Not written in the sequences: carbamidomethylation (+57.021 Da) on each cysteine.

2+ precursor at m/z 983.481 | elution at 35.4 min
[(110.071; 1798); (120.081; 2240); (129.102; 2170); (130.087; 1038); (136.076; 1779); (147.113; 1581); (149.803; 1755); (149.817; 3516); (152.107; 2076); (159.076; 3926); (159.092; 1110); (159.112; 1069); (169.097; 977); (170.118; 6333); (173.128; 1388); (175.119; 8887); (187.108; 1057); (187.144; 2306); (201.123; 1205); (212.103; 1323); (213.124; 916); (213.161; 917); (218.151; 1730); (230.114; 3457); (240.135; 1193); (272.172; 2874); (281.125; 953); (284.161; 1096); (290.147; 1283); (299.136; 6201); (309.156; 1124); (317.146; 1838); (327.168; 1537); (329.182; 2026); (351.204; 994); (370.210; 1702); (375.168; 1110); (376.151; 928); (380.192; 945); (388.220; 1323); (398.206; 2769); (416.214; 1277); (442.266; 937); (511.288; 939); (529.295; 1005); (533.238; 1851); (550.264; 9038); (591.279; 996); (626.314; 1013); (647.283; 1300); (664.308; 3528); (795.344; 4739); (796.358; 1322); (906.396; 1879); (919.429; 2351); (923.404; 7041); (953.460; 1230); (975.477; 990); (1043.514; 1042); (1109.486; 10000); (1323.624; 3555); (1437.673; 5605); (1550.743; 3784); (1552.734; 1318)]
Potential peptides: {"TGASVLNK[hydroxyisobutyryl]WQMNPYDR": "90%"}
Molecular formula: C86H132N24O27S
Explained intensity: 61%
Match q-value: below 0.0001
From protein: ATP-dependent RNA helicase DDX1 (Ddx1, Q91VR5)
Organism: Mus musculus
Measured neutral mass: 1964.947 Da
Fragment annotation: 136.076 imm(Y), 159.076 b2, 159.092 imm(W), 159.112 int SV-CO, 169.097 int SV-H2O, 175.119 y1, 187.108 int SV, 212.103 b3-H2O, 213.161 int VL, 230.114 b3, 290.147 y2, 299.136 b4-H2O, 317.146 b4, 329.182 int NK[hydroxyisobutyryl], 375.168 int NPY, 376.151 int PYD, 388.220 a5, 398.206 b5-H2O, 416.214 b5, 442.266 int LNK[hydroxyisobutyryl], 511.288 b6-H2O, 529.295 b6, 533.238 y4-NH3, 550.264 y4, 626.314 b7-NH3, 647.283 y5-NH3, 664.308 y5, 795.344 y6, 923.404 y7, 1109.486 y8, 1323.624 y9, 1550.743 y11

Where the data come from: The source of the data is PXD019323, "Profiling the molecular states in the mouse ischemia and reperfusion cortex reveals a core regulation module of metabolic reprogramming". The sample analysed here came from Mus musculus. Cleaved with trypsin. Which instrument and fragmentation? Q Exactive Plus and HCD.